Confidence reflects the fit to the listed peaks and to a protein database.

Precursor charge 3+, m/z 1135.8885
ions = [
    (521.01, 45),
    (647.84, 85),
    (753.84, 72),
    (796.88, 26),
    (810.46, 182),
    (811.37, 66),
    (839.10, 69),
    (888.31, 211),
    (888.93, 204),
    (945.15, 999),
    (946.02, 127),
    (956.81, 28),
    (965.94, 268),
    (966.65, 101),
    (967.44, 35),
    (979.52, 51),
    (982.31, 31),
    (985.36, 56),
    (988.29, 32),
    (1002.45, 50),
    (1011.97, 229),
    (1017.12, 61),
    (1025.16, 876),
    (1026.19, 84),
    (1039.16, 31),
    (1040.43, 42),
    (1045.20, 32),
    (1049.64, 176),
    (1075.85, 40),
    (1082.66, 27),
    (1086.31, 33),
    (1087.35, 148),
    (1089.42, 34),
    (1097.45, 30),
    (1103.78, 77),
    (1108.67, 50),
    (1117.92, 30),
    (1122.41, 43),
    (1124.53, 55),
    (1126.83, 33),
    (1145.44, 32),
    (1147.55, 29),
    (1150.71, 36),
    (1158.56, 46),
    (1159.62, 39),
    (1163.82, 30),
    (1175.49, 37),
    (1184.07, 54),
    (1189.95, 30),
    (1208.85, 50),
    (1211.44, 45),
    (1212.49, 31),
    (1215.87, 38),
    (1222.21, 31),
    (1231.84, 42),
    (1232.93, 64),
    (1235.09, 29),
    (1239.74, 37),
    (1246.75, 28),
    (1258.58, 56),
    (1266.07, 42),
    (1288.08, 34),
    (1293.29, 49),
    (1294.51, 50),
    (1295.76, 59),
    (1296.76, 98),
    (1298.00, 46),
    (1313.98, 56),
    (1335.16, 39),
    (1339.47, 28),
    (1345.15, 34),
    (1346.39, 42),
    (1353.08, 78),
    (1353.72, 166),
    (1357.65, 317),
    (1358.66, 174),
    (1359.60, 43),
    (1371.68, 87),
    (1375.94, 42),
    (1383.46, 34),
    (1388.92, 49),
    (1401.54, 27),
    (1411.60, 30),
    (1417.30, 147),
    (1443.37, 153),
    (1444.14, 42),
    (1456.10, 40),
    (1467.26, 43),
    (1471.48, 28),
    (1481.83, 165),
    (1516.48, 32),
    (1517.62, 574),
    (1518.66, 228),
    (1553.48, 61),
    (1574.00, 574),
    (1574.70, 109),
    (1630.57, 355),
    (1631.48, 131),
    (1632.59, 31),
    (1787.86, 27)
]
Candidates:
#1 [+229.1629]-APDAGGC[+57.0215]LHADPDLGVLC[+57.0215]PTGC[+57.0215]QLQEALLQ (high)
Modifications: a TMT 6/10/11-plex tag on the N-terminus, carbamidomethylation on C7, carbamidomethylation on C18 and carbamidomethylation on C22 | Calculated mass: 3404.6366 Da | Precursor mass error: +2.1 ppm | Share of listed intensity explained: 51% | Cleavages seen: 11 of 29 | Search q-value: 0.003 | Measured neutral mass: 3404.644 Da | Order not fixed by the main ion series: A1-A4, G5-D11, P12-L14, G15-V16, P19-Q23, A27-L28, L29-Q30
Assigned peaks: 647.84 (b11^2+) | 810.46 (b14^2+) | 888.31 (b16^2+) | 945.15 (b17^2+) | 1025.16 (b18^2+) | 1294.51 (b11) | 1296.76 (b23^2+) | 1353.08 (b24^2+) | 1357.65 (y12) | 1358.66 (y12 iso1) | 1411.60 (y26^2+) | 1417.30 (b25^2+) | 1481.83 (b26^2+) | 1517.62 (y13) | 1518.66 (y13 iso1) | 1574.00 (b28^2+) | 1630.57 (y14 or b29^2+)

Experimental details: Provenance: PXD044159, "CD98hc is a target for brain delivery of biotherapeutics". The sample derives from Homo sapiens. The proteins were cleaved with trypsin. Spectra from Orbitrap Fusion, fragmentation method CID. MS2 resolution: low (0.5 m/z tolerance).